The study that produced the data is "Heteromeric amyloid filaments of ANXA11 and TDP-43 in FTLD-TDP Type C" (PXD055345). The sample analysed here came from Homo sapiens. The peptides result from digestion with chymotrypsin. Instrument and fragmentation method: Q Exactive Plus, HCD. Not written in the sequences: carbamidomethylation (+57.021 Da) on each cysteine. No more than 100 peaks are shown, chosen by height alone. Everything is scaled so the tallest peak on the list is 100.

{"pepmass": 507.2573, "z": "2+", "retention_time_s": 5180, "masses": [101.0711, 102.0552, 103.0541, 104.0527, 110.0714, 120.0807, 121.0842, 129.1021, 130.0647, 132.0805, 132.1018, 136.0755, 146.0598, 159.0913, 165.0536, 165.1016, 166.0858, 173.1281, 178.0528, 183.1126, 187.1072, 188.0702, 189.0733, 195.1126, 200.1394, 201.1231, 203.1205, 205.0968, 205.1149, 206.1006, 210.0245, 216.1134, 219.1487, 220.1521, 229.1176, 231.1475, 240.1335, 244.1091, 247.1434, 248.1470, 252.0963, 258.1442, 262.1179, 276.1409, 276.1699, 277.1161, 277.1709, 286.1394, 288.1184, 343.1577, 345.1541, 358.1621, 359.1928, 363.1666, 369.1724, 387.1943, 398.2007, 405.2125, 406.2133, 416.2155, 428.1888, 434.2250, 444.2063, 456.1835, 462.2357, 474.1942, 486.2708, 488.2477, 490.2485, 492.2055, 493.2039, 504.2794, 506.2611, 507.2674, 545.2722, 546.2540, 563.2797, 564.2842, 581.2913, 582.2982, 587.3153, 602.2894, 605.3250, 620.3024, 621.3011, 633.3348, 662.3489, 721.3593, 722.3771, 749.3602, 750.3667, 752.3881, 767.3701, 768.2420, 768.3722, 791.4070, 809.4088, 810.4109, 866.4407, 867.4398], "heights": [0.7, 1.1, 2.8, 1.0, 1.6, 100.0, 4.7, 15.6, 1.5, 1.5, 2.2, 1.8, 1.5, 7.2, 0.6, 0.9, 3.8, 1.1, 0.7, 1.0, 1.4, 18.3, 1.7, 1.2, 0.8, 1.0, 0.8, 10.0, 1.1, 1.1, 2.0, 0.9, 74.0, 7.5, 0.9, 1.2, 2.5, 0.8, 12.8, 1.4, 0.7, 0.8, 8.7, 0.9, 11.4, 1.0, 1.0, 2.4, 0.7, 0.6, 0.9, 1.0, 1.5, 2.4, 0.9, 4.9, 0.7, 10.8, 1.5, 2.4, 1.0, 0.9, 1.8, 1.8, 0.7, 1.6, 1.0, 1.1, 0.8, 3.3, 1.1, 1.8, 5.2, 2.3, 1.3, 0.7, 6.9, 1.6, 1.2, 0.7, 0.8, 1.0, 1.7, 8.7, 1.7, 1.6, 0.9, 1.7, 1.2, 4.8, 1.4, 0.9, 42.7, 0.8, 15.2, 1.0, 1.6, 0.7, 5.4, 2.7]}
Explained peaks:
- y1 +W, 205.0968
- y2 +G, 262.1179
- y3 +T, 363.1666
- y4 +E, 492.2055
- y5 +K, 620.3024
- y6 +F, 767.3701
- y7 +V, 866.4407
- b2 +FV, 247.1434
- b7(2+), 405.2125
- y2-18, 244.1091
- y3-18, 345.1541
- y4-18, 474.1942
- y5-18, 602.2894
- y6-18, 749.3602
- b5-18, 633.3348
- b7-18, 791.4070
- a2, 219.1487
- internal KE-18, 240.1335
- internal KE, 258.1442
- internal FK, 276.1699
- internal ETG, 288.1184
- internal KET, 359.1928
- internal KETG, 416.2155
- internal VFKE, 504.2794
- internal FKET, 506.2611
- immonium E, 102.0552
- immonium F, 120.0807
- immonium W, 159.0913
- immonium F+i, 121.0842
- y1+i, 206.1006
- a2+i, 220.1521
- b2+i, 248.1470
- internal FK+i, 277.1709
- internal FKET+i, 507.2674
- y5+i, 621.3011
- y6-18+i, 750.3667
- y6+i, 768.3722
- y7+i, 867.4398
Plausible peptides:
* FVFKETGW (99%)
Modifications: none; Molecular formula: C51H68N10O12; Share of listed intensity explained: 76%; Bonds covered: 7 of 7